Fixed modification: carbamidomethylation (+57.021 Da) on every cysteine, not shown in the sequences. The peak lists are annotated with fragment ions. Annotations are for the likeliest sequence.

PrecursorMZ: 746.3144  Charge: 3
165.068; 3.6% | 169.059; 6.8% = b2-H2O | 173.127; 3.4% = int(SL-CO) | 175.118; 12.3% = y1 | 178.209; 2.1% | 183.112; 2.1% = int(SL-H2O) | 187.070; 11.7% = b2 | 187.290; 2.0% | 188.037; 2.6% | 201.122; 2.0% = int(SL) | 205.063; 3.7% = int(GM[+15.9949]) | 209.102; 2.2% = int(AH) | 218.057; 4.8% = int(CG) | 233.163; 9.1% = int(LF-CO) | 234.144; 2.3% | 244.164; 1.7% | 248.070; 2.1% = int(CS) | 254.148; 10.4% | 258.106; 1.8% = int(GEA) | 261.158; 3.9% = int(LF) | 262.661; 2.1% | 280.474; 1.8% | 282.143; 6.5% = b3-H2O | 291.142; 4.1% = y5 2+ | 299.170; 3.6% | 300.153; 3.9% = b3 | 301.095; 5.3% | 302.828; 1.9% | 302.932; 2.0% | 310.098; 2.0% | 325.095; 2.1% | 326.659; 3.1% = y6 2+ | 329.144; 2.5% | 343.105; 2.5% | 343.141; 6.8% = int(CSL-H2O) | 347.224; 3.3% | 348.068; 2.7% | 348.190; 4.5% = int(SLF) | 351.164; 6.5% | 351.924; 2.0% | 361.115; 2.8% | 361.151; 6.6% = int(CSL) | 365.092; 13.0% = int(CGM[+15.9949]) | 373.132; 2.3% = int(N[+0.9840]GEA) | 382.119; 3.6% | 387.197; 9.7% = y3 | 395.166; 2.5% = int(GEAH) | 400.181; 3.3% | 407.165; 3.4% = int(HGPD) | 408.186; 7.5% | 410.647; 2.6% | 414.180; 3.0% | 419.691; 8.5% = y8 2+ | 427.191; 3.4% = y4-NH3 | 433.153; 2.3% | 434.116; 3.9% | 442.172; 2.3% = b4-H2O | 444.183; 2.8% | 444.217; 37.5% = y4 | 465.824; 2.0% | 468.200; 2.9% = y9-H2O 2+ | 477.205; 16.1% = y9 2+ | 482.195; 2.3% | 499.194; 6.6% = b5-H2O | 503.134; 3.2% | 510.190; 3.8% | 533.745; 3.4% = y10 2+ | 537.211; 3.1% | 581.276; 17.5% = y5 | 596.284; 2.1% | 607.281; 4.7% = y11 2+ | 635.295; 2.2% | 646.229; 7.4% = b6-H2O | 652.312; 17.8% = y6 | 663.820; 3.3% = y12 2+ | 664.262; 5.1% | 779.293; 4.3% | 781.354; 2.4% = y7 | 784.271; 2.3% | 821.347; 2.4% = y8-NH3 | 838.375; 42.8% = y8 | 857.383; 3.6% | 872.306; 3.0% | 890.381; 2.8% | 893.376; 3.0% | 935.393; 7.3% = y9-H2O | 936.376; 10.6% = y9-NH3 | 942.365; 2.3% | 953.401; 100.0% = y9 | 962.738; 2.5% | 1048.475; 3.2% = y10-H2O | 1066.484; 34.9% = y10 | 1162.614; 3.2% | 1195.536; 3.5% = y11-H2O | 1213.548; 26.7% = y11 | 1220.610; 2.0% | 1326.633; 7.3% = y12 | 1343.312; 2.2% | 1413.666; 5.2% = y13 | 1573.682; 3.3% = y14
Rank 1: EGICGM[+15.9949]CSLFIN[+0.9840]GEAHGPDR
ID confidence: very high
Molecular formula: C91H141N27O33S3
Theoretical neutral mass: 2235.9347 Da
Matched intensity: 77%
Source protein: Succinate dehydrogenase/fumarate reductase iron-sulfur subunit (Fjoh_0675, A5FM51)
Taxon: Flavobacterium johnsoniae
Measured neutral mass: 2235.921 Da

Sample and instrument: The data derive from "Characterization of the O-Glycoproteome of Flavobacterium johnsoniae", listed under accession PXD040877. Taxonomy: Flavobacterium johnsoniae UW101. Sample details: strain: UW101; material: soluble fraction; extract: SDS-PAGE gel bands, trypsin digest. Proteins were cut into peptides with trypsin. The spectra were recorded on Orbitrap Fusion Lumos.